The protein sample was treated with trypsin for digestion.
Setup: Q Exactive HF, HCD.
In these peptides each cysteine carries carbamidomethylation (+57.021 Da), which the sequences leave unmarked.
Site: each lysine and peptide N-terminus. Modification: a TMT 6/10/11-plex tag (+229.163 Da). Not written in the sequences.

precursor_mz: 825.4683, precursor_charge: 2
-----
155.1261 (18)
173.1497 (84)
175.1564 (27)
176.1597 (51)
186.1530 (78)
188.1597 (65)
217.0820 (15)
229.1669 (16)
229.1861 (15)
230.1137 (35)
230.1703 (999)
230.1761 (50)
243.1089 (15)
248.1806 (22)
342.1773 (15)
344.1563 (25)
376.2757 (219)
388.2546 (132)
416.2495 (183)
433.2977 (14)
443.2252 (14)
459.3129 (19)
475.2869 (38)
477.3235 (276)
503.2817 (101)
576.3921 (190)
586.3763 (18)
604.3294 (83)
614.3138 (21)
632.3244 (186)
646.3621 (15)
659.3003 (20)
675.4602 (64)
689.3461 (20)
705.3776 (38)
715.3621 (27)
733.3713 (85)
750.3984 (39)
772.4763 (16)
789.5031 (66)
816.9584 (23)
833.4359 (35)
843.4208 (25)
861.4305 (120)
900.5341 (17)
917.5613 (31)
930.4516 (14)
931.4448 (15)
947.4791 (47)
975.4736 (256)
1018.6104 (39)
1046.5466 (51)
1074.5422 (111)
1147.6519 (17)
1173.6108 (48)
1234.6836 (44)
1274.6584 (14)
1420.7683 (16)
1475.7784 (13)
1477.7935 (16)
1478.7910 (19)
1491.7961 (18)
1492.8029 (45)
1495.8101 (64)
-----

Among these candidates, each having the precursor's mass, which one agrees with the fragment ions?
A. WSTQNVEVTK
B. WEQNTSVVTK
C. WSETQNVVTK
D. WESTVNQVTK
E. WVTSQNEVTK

Candidate C: WSETQNVVTK. For the b and y ions, the match counts are 11 for A, 10 for B, 18 for C, 12 for D and 8 for E.

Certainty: 99%
Ion assignments:
- y1, 376.2757
- y2, 477.3235
- y3, 576.3921
- y4, 675.4602
- y5, 789.5031
- y6, 917.5613
- y7, 1018.6104
- y8, 1147.6519
- y9, 1234.6836
- b1, 416.2495
- b2, 503.2817
- b3, 632.3244
- b4, 733.3713
- b5, 861.4305
- b6, 975.4736
- b7, 1074.5422
- b8, 1173.6108
- b9, 1274.6584
- y2-H2O, 459.3129
- y5-NH3, 772.4763
- y6-NH3, 900.5341
- b3-H2O, 614.3138
- b4-H2O, 715.3621
- b5-H2O, 843.4208
- a1, 388.2546
- a2, 475.2869
- a3, 604.3294
- a4, 705.3776
- a5, 833.4359
- a6, 947.4791
- a7, 1046.5466
- precursor-NH3++, 816.9584
- internal SE, 217.0820
- internal TQ, 230.1137
- internal QN, 243.1089
- internal QNV, 342.1773
- internal TQN, 344.1563
- internal TQNV, 443.2252
- tag ion, 230.1703